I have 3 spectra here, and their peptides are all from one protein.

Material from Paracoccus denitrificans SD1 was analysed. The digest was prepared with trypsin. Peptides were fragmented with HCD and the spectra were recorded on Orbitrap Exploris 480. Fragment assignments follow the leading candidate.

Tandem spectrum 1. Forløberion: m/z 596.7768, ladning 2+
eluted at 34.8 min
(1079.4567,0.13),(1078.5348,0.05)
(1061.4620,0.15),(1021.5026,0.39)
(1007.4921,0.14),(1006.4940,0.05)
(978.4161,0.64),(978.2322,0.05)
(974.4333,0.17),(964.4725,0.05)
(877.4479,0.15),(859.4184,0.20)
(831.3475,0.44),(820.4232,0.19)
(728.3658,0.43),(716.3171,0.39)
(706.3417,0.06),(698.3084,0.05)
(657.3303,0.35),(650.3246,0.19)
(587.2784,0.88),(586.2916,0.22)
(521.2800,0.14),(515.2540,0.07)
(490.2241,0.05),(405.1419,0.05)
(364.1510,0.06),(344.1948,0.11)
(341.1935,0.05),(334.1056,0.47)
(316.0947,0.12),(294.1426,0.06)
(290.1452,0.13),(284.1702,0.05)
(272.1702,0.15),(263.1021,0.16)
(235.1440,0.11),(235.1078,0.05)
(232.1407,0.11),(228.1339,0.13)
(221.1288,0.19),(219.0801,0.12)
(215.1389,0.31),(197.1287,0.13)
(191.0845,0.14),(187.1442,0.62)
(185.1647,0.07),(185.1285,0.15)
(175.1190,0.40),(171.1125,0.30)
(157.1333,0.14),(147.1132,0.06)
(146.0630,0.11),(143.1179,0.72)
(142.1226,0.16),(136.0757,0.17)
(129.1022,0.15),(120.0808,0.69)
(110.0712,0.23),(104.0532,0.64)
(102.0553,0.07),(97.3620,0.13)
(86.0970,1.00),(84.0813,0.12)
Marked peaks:
* 175.1190 = y1 +R
* 290.1452 = y2 +D
* 490.2241 = y4 +AE
* 587.2784 = y5 +P
* 294.1426 = y5++
* 716.3171 = y6 +E
* 831.3475 = y7 +D
* 978.4161 = y8 +F
* 1079.4567 = y9 +T
* 215.1389 = b2 +LT
* 698.3084 = y6-H2O
* 1061.4620 = y9-H2O
* 197.1287 = b2-H2O
* 344.1948 = b3-H2O
* 187.1442 = a2
* 235.1078 = int(FD-CO)
* 263.1021 = int(FD)
* 364.1510 = int(TFD)
* 86.0970 = Imm-L/I
* 102.0553 = Imm-E
* 120.0808 = Imm-F
Top candidate: LTFDEPAEDR
Certainty: confident, 99%
Other contenders: n/a
Likely also present: AVGSGGIEFAQR, 2+, precursor 596.31. Ions: b2 171.1125, b3 228.1339, y4 521.2800, y5 650.3246, y8 877.4479, y10 1021.5026

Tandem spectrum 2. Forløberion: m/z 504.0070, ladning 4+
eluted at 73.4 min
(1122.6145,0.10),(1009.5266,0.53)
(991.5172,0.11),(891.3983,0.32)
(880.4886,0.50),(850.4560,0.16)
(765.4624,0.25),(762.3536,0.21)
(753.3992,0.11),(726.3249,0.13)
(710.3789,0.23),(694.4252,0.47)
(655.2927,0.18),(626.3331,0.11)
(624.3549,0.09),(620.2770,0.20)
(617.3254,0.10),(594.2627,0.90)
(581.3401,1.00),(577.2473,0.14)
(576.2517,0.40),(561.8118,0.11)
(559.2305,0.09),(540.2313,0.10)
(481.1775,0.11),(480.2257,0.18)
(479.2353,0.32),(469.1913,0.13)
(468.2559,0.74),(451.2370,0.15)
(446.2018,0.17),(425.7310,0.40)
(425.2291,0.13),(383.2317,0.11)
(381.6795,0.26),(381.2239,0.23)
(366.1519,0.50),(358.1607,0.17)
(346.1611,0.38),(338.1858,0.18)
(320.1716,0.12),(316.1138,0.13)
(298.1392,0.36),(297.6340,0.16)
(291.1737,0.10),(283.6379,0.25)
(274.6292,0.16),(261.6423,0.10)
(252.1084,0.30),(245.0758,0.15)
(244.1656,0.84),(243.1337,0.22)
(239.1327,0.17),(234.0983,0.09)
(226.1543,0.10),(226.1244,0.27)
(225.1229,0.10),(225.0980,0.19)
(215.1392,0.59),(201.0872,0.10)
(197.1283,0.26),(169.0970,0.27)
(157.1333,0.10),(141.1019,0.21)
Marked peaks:
* 244.1656 = y2 +PK
* 381.2239 = y3 +H
* 468.2559 = y4 +S
* 581.3401 = y5 +L
* 291.1737 = y5++
* 694.4252 = y6 +L
* 765.4624 = y7 +A
* 383.2317 = y7++
* 880.4886 = y8 +D
* 1009.5266 = y9 +E
* 1122.6145 = y10 +I
* 561.8118 = y10++
* 626.3331 = y11++ +E
* 710.3789 = y13++ +PA
* 252.1084 = b3 +GGH
* 366.1519 = b4 +N
* 479.2353 = b5 +I
* 594.2627 = b6 +D
* 297.6340 = b6++
* 346.1611 = b7++ +P
* 762.3536 = b8 +A
* 381.6795 = b8++
* 891.3983 = b9 +E
* 446.2018 = b9++
* 226.1543 = y2-H2O
* 991.5172 = y9-H2O
* 617.3254 = y11-H2O++
* 234.0983 = b3-H2O
* 576.2517 = b6-H2O
* 141.1019 = int(PA-CO)
* 169.0970 = int(PA)
* 201.0872 = int(AE)
* 215.1392 = int(EI-CO)
* 225.0980 = int(SH)
* 225.1229 = int(EI-H2O)
* 243.1337 = int(EI)
* 245.0758 = int(ED)
* 298.1392 = int(PAE)
* 316.1138 = int(EDA)
* 358.1607 = int(IED)
* 655.2927 = int(PAEIED)
Top candidate: GGHNIDPAEIEDALLSHPK
Certainty: confident, 99%
Other contenders: n/a

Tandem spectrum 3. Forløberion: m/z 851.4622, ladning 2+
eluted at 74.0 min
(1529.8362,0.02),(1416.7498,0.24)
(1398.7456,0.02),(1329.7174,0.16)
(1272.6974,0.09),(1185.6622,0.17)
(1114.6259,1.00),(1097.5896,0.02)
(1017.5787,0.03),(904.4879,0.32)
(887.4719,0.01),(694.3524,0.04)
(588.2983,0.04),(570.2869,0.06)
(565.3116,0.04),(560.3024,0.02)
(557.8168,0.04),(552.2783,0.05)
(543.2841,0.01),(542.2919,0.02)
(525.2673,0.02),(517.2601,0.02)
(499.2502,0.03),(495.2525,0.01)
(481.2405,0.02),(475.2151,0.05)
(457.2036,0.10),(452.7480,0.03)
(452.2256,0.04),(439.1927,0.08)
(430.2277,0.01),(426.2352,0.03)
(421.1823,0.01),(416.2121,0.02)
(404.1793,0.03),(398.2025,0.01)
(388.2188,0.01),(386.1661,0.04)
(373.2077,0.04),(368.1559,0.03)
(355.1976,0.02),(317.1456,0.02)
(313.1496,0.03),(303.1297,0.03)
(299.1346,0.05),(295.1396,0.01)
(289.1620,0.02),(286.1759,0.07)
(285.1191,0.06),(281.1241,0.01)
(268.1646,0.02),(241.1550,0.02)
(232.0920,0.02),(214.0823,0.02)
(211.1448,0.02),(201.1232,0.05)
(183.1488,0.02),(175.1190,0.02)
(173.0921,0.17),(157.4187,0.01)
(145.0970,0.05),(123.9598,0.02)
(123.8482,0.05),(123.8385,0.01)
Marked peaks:
* 175.1190 = y1 +R
* 289.1620 = y2 +N
* 452.2256 = y3 +Y
* 565.3116 = y4 +L
* 694.3524 = y5 +E
* 904.4879 = y7 +PI
* 1017.5787 = y8 +L
* 1114.6259 = y9 +P
* 557.8168 = y9++
* 1185.6622 = y10 +A
* 1272.6974 = y11 +S
* 1329.7174 = y12 +G
* 1416.7498 = y13 +S
* 1529.8362 = y14 +I
* 173.0921 = b2 +TA
* 286.1759 = b3 +I
* 373.2077 = b4 +S
* 430.2277 = b5 +G
* 517.2601 = b6 +S
* 588.2983 = b7 +A
* 1097.5896 = y9-NH3
* 1398.7456 = y13-H2O
* 268.1646 = b3-H2O
* 355.1976 = b4-H2O
* 499.2502 = b6-H2O
* 570.2869 = b7-H2O
* 145.0970 = a2
* 560.3024 = a7
* 183.1488 = int(PL-CO)
* 201.1232 = int(IS)
* 211.1448 = int(PL)
* 214.0823 = int(SGS-H2O)
* 232.0920 = int(SGS)
* 303.1297 = int(SGSA)
* 313.1496 = int(GSAP)
Top candidate: TAISGSAPLPIELYNR
Certainty: confident, 99%
Other contenders: n/a

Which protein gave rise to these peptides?
AMP-dependent synthetase and ligase (Pden_2005, A1B3K3).

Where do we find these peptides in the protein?
LTFDEPAEDR (209-218), TAISGSAPLPIELYNR (339-354), GGHNIDPAEIEDALLSHPK (476-494).

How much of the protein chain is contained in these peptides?
Sequence coverage: 45/629 residues, 7%.